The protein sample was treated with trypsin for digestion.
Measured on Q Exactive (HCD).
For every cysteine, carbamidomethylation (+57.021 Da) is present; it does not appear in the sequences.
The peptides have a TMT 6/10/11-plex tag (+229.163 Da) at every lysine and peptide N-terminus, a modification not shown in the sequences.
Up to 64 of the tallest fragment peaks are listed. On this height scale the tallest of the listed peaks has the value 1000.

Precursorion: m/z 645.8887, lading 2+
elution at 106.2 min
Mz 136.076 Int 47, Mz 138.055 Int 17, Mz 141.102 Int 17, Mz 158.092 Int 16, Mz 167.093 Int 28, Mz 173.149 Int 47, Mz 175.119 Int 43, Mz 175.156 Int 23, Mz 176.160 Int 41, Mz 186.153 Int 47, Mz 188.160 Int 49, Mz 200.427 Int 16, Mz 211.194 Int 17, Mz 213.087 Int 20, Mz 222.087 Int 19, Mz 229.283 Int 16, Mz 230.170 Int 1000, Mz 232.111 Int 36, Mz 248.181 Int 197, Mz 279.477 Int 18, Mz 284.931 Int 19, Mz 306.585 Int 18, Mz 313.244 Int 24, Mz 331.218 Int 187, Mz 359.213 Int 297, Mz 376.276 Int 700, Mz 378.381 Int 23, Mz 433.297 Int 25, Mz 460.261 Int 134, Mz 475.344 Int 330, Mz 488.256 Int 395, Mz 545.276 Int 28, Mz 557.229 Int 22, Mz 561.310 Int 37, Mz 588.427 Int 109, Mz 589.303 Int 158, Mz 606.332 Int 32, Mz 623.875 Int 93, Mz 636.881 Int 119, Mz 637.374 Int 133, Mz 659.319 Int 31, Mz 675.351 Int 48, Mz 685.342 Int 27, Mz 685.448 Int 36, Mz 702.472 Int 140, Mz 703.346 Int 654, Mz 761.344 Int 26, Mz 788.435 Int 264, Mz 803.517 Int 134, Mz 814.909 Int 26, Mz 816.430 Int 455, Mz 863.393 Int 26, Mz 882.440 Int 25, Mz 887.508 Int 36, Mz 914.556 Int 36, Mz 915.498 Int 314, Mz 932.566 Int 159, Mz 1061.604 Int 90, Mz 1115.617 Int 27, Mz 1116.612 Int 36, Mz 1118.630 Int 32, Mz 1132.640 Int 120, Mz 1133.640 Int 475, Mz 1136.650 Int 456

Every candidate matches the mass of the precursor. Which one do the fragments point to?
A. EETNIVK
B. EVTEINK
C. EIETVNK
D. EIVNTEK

The answer is EETNIVK, option A. Count of matched b and y ions: 12 for A, 4 for B, 4 for C and 4 for D.

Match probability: 99%
Annotation: whole tag (230.170); a_1+ (331.218); b_1+ (359.213); y_1+ (376.276); a_2+ (460.261); y_2+ (475.344); b_2+ (488.256); a_3+ (561.310); y_3+ (588.427); b_3+ (589.303); p-H2O++ (636.881); p-NH3++ (637.374); a_4+ (675.351); b_4-H2O+ (685.342); y_4-NH3+ (685.448); y_4+ (702.472); b_4+ (703.346); a_5+ (788.435); y_5+ (803.517); b_5+ (816.430); a_6+ (887.508); y_6-H2O+ (914.556); b_6+ (915.498); y_6+ (932.566)